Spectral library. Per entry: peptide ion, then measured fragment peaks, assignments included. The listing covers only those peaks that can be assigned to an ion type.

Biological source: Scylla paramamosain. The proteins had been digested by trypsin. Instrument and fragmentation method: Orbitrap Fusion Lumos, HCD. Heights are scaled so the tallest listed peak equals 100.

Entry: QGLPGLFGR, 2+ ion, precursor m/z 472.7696
101.071, 7% [a_1]
112.087, 6% [immonium R-NH3]
120.081, 28% [immonium F]
127.087, 8% [int. PG-CO]
155.082, 50% [int. PG]
158.093, 39% [a_2]
168.077, 75% [b_2-H2O]
169.061, 16% [b_2-NH3]
175.119, 33% [y_1]
186.087, 45% [b_2]
205.097, 5% [int. FG]
215.114, 17% [y_2-NH3]
232.141, 13% [y_2]
268.166, 44% [int. GLP]
281.161, 9% [b_3-H2O]
282.145, 42% [b_3-NH3]
299.172, 15% [b_3]
318.181, 5% [int. GLF]
323.687, 6% [y_6²⁺]
362.182, 25% [y_3-NH3]
379.210, 22% [y_3]
415.234, 7% [int. PGLF]
475.266, 4% [y_4-NH3]
492.293, 13% [y_4]
532.288, 6% [y_5-NH3]
549.314, 72% [y_5]
629.341, 13% [y_6-NH3]
646.367, 100% [y_6]
759.451, 6% [y_7]
816.473, 7% [y_8]
Estimated probability: 99%

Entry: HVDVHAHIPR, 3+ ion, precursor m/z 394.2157
110.071, 100% [immonium H]
112.087, 7% [immonium R-NH3]
157.109, 3% [y_1-H2O]
158.092, 8% [y_1-NH3]
175.119, 36% [y_1]
181.108, 5% [int. HA-CO]
209.103, 14% [int. HA]
209.140, 10% [a_2]
223.156, 8% [int. HI-CO]
237.135, 9% [b_2]
251.150, 5% [int. HI]
255.145, 8% [y_2-NH3]
272.172, 15% [y_2]
322.187, 5% [int. AHI]
334.151, 8% [b_3-H2O]
352.162, 10% [b_3]
385.256, 5% [y_3]
423.235, 3% [a_4]
451.230, 4% [b_4]
522.315, 6% [y_4]
593.352, 6% [y_5]
Estimated probability: 99%

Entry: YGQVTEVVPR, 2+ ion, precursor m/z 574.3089
101.071, 32% [immonium Q]
102.055, 10% [immonium E]
112.087, 12% [immonium R-NH3]
136.076, 100% [immonium Y]
158.093, 15% [y_1-NH3]
173.129, 8% [int. VT-CO]
175.119, 74% [y_1]
183.113, 16% [int. VT-H2O]
186.087, 12% [int. GQ]
193.097, 11% [a_2]
200.139, 10% [int. QV-CO]
201.123, 11% [int. VT]
213.087, 9% [int. TE-H2O]
221.092, 14% [b_2]
228.134, 6% [int. QV]
229.119, 8% [int. EV]
231.098, 17% [int. TE]
255.145, 34% [y_2-NH3]
272.172, 32% [y_2]
312.156, 8% [int. VTE-H2O]
330.166, 18% [int. VTE]
349.150, 15% [b_3]
371.241, 7% [y_3]
470.308, 22% [y_4]
599.352, 18% [y_5]
700.398, 54% [y_6]
799.467, 30% [y_7]
984.545, 15% [y_9]
Estimated probability: 99%